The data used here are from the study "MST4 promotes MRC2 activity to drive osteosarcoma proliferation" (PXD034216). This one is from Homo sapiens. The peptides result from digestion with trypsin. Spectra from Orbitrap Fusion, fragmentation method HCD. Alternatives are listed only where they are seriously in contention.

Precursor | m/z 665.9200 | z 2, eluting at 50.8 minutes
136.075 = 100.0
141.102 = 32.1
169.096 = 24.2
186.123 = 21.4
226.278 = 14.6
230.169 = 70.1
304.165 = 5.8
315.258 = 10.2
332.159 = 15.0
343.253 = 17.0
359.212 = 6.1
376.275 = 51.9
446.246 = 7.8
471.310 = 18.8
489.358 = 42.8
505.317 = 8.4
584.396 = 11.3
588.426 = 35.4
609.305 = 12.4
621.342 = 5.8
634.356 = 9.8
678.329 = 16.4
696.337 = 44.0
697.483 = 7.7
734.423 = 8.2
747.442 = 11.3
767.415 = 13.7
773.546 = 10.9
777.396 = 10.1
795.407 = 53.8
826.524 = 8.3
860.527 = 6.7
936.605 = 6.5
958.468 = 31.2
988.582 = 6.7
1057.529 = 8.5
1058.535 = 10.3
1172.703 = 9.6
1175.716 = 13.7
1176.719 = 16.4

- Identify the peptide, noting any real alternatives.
  [TMT6plex]-LQLLEEK[TMT6plex] [98%]

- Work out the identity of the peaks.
  m/z 230.169: tag ion
m/z 315.258: a(1)
m/z 343.253: b(1)
m/z 376.275: y(1)
m/z 471.310: b(2)
m/z 505.317: y(2)
m/z 584.396: b(3)
m/z 634.356: y(3)
m/z 697.483: b(4)
m/z 747.442: y(4)
m/z 826.524: b(5)
m/z 860.527: y(5)
m/z 988.582: y(6)

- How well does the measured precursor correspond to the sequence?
  Error in ppm: -1.4 (calculated m/z 665.9210).

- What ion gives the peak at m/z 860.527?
  m/z 860.527 is labelled y(5), which refers to the last 5 residues (LLEEK), charge 1+.

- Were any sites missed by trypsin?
  The peptide contains none.

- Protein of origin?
  Cell division cycle and apoptosis regulator protein 1 (CCAR1, Q8IX12), residues 1055 to 1061 (shared; other genes: 1).